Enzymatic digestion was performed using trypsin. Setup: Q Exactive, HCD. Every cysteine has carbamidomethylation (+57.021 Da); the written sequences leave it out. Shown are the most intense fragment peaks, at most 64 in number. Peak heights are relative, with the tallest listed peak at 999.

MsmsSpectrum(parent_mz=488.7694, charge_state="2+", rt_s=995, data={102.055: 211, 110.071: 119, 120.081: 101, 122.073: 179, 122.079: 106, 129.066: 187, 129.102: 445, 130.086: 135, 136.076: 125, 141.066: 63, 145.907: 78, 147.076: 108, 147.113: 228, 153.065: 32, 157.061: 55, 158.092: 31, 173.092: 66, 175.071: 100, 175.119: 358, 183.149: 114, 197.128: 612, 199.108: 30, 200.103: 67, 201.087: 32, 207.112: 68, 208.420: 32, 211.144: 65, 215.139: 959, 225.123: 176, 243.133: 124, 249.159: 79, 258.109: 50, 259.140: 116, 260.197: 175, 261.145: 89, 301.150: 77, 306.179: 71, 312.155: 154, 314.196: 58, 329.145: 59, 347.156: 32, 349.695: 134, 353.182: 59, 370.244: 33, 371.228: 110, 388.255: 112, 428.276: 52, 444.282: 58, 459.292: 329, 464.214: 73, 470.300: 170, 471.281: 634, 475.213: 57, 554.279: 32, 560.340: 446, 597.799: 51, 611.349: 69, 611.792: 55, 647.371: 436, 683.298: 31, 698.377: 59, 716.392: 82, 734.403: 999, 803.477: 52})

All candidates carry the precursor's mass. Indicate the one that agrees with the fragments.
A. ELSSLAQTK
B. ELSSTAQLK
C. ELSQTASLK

Choice B, ELSSTAQLK.

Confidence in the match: very strong, 99%
Interpreted peaks: 102.06: a1 | 129.10: y1-H2O | 130.09: y1-NH3 | 147.08: int. SS-CO | 147.11: y1 | 157.06: int. SS-H2O | 173.09: int. TA | 175.07: int. SS | 200.10: int. AQ | 215.14: a2 | 225.12: b2-H2O | 243.13: b2 | 260.20: y2 | 301.15: int. TAQ | 312.16: b3-H2O | 347.16: int. SSTA | 370.24: y3-H2O | 371.23: y3-NH3 | 388.26: y3 | 459.29: y4 | 560.34: y5 | 647.37: y6 | 716.39: y7-H2O | 734.40: y7